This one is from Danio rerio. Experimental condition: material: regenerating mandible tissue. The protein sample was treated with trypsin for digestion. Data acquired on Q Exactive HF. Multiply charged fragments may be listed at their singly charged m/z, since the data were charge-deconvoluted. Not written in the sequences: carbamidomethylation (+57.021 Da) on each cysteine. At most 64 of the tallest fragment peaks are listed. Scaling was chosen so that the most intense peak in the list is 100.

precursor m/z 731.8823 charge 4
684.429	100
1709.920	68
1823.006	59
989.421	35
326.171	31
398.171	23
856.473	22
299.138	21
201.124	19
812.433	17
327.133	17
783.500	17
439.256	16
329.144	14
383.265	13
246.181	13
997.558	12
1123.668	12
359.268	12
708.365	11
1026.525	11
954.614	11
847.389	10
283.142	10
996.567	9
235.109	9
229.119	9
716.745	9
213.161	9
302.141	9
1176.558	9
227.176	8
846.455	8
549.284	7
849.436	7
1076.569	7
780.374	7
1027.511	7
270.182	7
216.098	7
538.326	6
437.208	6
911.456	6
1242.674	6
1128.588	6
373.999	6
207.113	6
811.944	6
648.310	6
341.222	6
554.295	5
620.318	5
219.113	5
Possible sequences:
1. YYALCGFGGILSCGITHTAVVPLDLVK, probability 0.90
Precursor mass error: +0.8 ppm; Intensity explained: 64%; Cleavages seen: 10 of 26
Fragment assignments: 684.429 [y6], 1709.920 [y16], 1823.006 [y17], 989.421 [b9], 326.171 [internal PLD], 398.171 [b3], 299.138 [a2], 201.124 [internal LS], 327.133 [b2], 783.500 [y7], 439.256 [internal PLDL], 246.181 [y2], 359.268 [y3], 235.109 [internal YA], 229.119 [internal LD], 213.161 [internal LV], 227.176 [internal IL], 846.455 [y16-H2O^2], 270.182 [internal AVV], 538.326 [internal PLDLV], 207.113 [internal YA-CO], 811.944 [y15^2]